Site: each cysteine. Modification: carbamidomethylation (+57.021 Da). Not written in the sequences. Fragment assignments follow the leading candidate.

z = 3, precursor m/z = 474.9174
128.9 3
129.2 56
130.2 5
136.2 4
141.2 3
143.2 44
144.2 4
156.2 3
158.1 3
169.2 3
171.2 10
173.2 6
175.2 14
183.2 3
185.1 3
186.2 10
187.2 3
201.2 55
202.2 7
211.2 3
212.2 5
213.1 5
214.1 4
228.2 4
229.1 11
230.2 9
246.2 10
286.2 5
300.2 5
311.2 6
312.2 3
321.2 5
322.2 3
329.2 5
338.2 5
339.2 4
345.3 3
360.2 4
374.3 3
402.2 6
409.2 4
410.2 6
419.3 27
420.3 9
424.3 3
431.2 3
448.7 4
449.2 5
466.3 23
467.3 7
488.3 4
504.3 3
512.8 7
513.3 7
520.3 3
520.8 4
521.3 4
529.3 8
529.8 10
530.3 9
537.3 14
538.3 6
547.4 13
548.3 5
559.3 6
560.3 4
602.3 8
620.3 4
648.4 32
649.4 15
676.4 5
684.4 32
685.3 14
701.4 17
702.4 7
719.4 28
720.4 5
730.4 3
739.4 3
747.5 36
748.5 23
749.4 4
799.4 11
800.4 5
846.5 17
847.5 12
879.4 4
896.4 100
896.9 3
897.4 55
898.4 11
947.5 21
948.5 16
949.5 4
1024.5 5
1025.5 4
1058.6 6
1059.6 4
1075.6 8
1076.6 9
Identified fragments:
y1+ +R: 175.2
y2+ +Y: 338.2
y3+ +A: 409.2
y4+ +G: 466.3
y5+ +A: 537.3
y6+ +F: 684.4
y7+ +D: 799.4
y8+ +P: 896.4
y8++: 448.7
y9+ +K: 1024.5
y9++: 512.8
y12++ +VDI: 676.4
b2+ +AV: 171.2
b3+ +D: 286.2
b7+: 739.4
y1-NH3+: 158.1
y2-NH3+: 321.2
y5-NH3+: 520.3
a2+: 143.2
immonium Y: 136.2
y4+ iso1: 467.3
y5+ iso1: 538.3
y6+ iso1: 685.3
y7+ iso1: 800.4
y9+ iso1: 1025.5
Match: AVDIKPDFAGAYR
Assignment confidence: high
Competing matches: -
Mods: none; Monoisotopic mass: 1421.7303 Da; Explained intensity: 31%; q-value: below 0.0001

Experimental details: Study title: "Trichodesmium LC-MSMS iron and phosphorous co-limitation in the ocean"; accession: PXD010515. Origin (species): Trichodesmium erythraeum IMS101. Sample details: strain: IMS101. For digestion, trypsin was used. Instrument used: Orbitrap Fusion. Fragment masses are of low resolution, good to about 0.5 m/z.